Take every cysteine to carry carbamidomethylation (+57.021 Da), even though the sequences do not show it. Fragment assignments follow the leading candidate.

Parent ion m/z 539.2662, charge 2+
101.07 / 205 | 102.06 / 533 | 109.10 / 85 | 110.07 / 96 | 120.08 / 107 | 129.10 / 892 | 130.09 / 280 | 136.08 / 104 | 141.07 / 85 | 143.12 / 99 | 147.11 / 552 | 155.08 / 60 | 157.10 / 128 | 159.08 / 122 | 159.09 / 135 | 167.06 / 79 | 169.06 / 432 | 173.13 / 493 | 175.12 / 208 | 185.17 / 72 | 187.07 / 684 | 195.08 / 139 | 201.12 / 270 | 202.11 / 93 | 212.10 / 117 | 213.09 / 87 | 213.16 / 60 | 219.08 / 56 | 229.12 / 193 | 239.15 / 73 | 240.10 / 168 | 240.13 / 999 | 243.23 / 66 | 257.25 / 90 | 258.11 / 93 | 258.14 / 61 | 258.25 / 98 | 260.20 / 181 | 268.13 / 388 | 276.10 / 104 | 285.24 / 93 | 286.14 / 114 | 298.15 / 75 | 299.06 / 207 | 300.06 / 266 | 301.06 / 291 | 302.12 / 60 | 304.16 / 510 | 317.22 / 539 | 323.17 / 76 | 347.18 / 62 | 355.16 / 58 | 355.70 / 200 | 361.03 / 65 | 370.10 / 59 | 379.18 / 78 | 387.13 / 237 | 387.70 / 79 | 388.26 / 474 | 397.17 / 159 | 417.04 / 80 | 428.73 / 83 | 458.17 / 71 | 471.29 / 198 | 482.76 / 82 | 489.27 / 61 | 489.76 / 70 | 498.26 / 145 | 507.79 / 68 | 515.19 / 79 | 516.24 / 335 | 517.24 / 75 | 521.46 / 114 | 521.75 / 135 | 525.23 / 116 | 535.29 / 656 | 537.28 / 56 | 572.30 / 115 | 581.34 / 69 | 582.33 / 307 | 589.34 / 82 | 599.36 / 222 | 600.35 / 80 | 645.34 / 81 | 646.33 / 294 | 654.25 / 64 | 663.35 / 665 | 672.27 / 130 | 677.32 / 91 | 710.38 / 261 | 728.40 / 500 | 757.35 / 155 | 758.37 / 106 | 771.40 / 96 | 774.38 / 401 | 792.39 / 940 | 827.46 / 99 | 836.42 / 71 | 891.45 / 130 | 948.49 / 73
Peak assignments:
147.11	y1 +K
260.20	y2 +L
317.22	y3 +G
388.26	y4 +A
535.29	y5 +M(ox)
663.35	y6 +Q
792.39	y7 +E
891.45	y8 +V
948.49	y9 +G
187.07	b2 +EG
286.14	b3 +V
129.10	y1-H2O
130.09	y1-NH3
471.29	y5-CH4SO
646.33	y6-NH3
728.40	y7-CH4SO
774.38	y7-H2O
387.70	y7-H2O++
827.46	y8-CH4SO
169.06	b2-H2O
268.13	b3-H2O
397.17	b4-H2O
525.23	b5-H2O
672.27	b6-H2O
102.06	a1
159.08	a2
258.14	a3
157.10	GV internal
201.12	VE-CO internal
219.08	M(ox)A internal
229.12	VE internal
240.10	EQ-H2O internal
258.11	EQ internal
276.10	QM(ox) internal
101.07	Imm-Q
Plausible peptides: {"EGVEQM(ox)AGLK": 0.99}
Modifications: oxidation on M6
Formula: C44H76N12O17S
Theoretical neutral mass: 1076.5172 Da
Precursor mass error: +0.6 ppm
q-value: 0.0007
From protein: Succinate dehydrogenase flavoprotein subunit (sdhA, A0AAW9CTW0)
Protein positions: 485-494
Protein's organism: Burkholderia thailandensis
Order not shown by the fragments: none

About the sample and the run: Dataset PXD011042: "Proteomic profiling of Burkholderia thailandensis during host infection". Species listed for the study: Homo sapiens and Burkholderia thailandensis. The peptides result from digestion with trypsin. Tandem mass spectra were obtained on Q Exactive.